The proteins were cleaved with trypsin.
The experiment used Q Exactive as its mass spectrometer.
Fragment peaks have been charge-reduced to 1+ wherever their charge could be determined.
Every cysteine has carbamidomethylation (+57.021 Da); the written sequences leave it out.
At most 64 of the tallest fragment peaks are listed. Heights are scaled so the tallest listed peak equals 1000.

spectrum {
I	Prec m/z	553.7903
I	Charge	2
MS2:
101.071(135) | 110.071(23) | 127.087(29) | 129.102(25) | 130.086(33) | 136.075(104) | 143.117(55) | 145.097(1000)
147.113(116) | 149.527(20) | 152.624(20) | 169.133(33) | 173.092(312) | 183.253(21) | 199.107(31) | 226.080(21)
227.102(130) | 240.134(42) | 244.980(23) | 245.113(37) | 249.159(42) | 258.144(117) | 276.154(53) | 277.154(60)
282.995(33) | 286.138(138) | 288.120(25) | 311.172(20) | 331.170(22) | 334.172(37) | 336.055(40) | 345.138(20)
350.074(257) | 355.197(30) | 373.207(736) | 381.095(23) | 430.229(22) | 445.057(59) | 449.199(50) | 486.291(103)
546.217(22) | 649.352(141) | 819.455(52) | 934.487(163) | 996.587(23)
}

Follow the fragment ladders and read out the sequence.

The precursor, m/z 553.7903 with charge state 2+, has neutral mass 1105.566 Da.

y ladder (C-terminus first), start = water + proton (19.018):
y1 147.113: +128.095 = K
y2 276.154: +129.041 = E
y3 373.207: +97.053 = P
y4 486.291: +113.084 = L/I
y5 649.352: +163.061 = Y
y7 819.455: +170.103 = a gap (could be A + V, or G + L/I, in either order)
y8 934.487: +115.032 = perhaps D
Remainder from the last y ion to MH+: 172.09 = a gap (could be A + T, in either order)

b-ion ladder, read starting at the N-terminus, from a single proton (1.007):
b2 173.092: +172.085 = a gap (could be A + T, in either order)
b3 288.120: +115.028 = perhaps D
b4 345.138: +57.018 = G

b 345.138 plus y 649.352 differs from the neutral mass plus two protons by 113.09 = L/I

So far the sequence reads <172.085><115.028>GLYLPEK, with masses in place of the unread parts. Mass does not tell L from I, so L stands for either.

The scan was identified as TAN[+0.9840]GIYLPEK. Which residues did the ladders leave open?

172.085 = TA (calculated 172.085)
115.028 = N[+0.9840] (calculated 115.027)
Whole peptide: calculated 1105.566 Da, measured 1105.566.

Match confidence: confident, 99%
Assignments: 147.113 y1 | 276.154 y2 | 373.207 y3 | 486.291 y4 | 649.352 y5 | 819.455 y7 | 934.487 y8 | 173.092 b2 | 288.120 b3 | 345.138 b4 | 129.102 y1-H2O | 130.086 y1-NH3 | 258.144 y2-H2O | 355.197 y3-H2O | 145.097 a2 | 199.107 PE-CO internal | 227.102 PE internal | 249.159 IY-CO internal | 277.154 IY internal | 286.138 N[+0.9840]GI internal | 449.199 N[+0.9840]GIY internal | 136.075 immonium Y